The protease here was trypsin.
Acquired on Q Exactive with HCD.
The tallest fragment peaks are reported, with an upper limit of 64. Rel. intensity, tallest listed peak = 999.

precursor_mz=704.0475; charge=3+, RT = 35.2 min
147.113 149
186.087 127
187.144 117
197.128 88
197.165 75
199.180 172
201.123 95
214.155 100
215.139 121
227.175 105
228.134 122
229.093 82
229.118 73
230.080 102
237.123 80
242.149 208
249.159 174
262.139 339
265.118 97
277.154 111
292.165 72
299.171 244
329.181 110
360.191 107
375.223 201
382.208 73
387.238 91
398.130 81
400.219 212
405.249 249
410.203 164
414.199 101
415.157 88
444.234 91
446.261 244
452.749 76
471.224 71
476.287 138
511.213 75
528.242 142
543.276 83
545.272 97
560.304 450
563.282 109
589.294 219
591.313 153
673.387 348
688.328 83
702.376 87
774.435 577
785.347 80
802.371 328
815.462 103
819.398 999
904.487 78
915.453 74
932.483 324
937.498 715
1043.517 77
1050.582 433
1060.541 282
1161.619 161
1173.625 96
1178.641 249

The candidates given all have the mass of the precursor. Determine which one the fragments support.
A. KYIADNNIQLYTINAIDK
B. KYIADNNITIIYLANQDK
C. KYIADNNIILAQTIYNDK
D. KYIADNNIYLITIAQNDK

KYIADNNIQLYTINAIDK, listed as A.

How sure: 99%
Peak identities: y1 at 147.11, internal-NA at 186.09, internal-TI-28 at 187.14, internal-TI-18 at 197.13, internal-ID-28 at 201.12, internal-IQ-28 at 214.16, internal-TI at 215.14, internal-NI at 228.13, internal-NN at 229.09, internal-ID at 229.12, internal-YT-28 at 237.12, internal-IQ at 242.15, internal-YI-28 at 249.16, y2 at 262.14, internal-YT at 265.12, internal-YI at 277.15, b2 at 292.17, internal-INA at 299.17, internal-TIN at 329.18, y3 at 375.22, b3-18 at 387.24, internal-TINA at 400.22, b3 at 405.25, b7^2 at 410.20, internal-IADN at 414.20, internal-ADNN at 415.16, y4 at 446.26, b4 at 476.29, y5-17 at 543.28, y5 at 560.30, b5 at 591.31, y6 at 673.39, b6-17 at 688.33, y7 at 774.44, b7-17 at 802.37, b7 at 819.40, a8 at 904.49, b8-17 at 915.45, b8 at 932.48, y8 at 937.50, b9-17 at 1043.52, y9 at 1050.58, b9 at 1060.54, y10-17 at 1161.62, b10 at 1173.63, y10 at 1178.64